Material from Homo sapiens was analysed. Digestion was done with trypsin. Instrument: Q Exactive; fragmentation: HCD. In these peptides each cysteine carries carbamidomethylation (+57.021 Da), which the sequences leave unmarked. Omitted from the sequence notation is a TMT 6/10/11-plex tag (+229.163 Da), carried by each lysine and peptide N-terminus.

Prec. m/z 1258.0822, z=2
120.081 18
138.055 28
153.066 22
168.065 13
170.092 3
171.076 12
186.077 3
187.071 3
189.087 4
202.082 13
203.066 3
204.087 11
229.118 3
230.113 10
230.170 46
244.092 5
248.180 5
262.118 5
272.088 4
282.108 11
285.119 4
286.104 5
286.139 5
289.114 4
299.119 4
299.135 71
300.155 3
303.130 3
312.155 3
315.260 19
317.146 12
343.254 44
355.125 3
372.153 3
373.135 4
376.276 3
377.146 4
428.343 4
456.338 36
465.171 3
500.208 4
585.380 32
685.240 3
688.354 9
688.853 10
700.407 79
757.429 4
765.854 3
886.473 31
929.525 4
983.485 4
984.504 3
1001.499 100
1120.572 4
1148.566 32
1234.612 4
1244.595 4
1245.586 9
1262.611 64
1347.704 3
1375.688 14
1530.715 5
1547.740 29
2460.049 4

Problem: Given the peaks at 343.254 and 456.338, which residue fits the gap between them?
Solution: They sit 113.084 apart, and that matches leucine or isoleucine (L/I) (residue mass 113.084).

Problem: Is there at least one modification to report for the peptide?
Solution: Yes (oxidation on M20).

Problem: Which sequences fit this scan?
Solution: LLEDGEDFNLGDALDSSNSM[Oxidation]Q - good

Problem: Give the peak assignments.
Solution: 120.081 [imm. F], 187.071 [internal GE], 202.082 [internal SN], 203.066 [internal DS], 229.118 [internal LD], 230.113 [y2-CH4SO], 230.170 [cleaved tag], 244.092 [internal GDA], 262.118 [internal FN], 286.139 [internal LGD], 289.114 [internal SSN], 300.155 [internal DAL], 315.260 [a1], 317.146 [y3-CH4SO], 343.254 [b1], 377.146 [internal DFN], 428.343 [a2], 456.338 [b2], 585.380 [b3], 700.407 [b4], 757.429 [b5], 886.473 [b6], 983.485 [b7-H2O], 1001.499 [b7], 1120.572 [a8], 1148.566 [b8], 1234.612 [a9], 1244.595 [b9-H2O], 1245.586 [b9-NH3], 1262.611 [b9], 1347.704 [a10], 1375.688 [b10], 1530.715 [b12-NH3], 1547.740 [b12]

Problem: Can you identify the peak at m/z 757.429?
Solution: m/z 757.429 is identified as b5, representing the first 5 residues (LLEDG), charge 1+.

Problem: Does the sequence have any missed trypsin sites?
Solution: Missed sites: 0.

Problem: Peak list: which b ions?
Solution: b1, b2, b3, b4, b5, b6, b7, b8, b9, b10 and b12.

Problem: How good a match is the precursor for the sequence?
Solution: Calculated m/z 1258.0708 implies an error of +9.0 ppm.